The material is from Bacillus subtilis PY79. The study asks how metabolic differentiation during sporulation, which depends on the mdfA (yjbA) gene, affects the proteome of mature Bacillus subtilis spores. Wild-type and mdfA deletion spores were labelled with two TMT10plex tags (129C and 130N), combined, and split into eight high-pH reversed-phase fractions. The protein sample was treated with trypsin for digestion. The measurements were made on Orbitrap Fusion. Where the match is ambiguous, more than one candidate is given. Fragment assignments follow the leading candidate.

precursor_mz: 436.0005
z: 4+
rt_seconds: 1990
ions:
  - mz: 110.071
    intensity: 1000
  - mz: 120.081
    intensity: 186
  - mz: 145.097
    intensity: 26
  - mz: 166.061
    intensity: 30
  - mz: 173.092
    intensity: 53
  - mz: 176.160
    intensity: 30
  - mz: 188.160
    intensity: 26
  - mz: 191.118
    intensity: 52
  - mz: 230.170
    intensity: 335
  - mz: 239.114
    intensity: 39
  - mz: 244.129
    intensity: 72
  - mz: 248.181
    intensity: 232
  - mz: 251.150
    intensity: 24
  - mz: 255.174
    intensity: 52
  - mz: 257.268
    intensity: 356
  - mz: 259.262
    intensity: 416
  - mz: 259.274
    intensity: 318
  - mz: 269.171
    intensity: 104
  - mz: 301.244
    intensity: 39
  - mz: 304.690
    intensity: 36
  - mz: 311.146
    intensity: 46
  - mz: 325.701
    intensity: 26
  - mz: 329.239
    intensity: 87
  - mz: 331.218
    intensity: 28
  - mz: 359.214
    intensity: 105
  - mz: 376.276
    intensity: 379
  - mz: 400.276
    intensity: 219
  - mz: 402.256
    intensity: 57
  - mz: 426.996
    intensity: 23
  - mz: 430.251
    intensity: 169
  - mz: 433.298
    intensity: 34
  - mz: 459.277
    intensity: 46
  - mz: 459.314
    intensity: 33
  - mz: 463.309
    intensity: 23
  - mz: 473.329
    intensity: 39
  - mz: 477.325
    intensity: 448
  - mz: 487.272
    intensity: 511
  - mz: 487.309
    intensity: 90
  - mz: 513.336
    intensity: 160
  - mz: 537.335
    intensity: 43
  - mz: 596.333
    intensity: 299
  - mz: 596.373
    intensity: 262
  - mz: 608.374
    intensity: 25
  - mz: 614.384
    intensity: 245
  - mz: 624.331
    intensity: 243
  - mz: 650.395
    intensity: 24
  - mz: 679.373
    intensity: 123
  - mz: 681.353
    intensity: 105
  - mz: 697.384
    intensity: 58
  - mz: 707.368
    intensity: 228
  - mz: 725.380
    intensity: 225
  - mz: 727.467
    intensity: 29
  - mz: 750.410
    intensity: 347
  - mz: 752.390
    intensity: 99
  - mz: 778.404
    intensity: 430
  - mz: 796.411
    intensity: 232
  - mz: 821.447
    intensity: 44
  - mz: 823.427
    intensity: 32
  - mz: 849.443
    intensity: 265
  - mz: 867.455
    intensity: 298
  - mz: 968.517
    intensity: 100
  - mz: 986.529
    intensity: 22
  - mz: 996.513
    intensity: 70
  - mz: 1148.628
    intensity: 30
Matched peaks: 110.071 (imm H); 487.272 (b3); 477.325 (y2); 778.404 (b6-H2O); 376.276 (y1); 230.170 (intact tag); 596.333 (a4); 867.455 (b7); 849.443 (b7-H2O); 596.373 (y3-H2O); 614.384 (y3); 624.331 (b4); 796.411 (b6); 707.368 (b5-H2O); 725.380 (b5); 120.081 (imm F); 430.251 (b2); 359.214 (b1); 244.129 (internal TAA); 996.513 (b8-H2O); 697.384 (a5); 402.256 (a2); 173.092 (internal TA); 459.277 (a3); 239.114 (internal HT); 459.314 (y2-H2O); 727.467 (y4); 331.218 (a1); 145.097 (internal TA-CO); 251.150 (internal IH)
Proposed sequence: [+229.1629]-EAGHTAAFIHTK[+229.1629], 0.99
Elemental formula: C73[13C]8H127N19[15N]2O21 | Bond coverage: 11 of 11 | Organism: Bacillus subtilis | Order not shown by the fragments: none